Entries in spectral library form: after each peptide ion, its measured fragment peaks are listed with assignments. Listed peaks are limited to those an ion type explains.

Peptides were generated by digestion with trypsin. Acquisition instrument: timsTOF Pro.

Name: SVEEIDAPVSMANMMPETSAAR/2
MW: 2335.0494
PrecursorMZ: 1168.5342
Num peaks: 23
445.19 2 b_4
505.27 1 y_5
558.27 4 b_5
673.31 6 b_6
716.34 1 a_7
726.33 7 b_7-H2O
731.37 27 y_7
744.34 17 b_7
841.40 2 b_8
862.41 11 y_8
889.90 2 y_17++
912.47 1 a_9
940.46 5 b_9
993.44 2 y_9
1027.49 2 b_10
1107.49 3 y_10
1178.53 4 y_11
1229.56 2 b_12
1396.60 1 y_13
1474.66 2 b_14
1592.72 7 y_15
2149.97 1 y_20
2336.05 100 p
Assignment confidence: 99%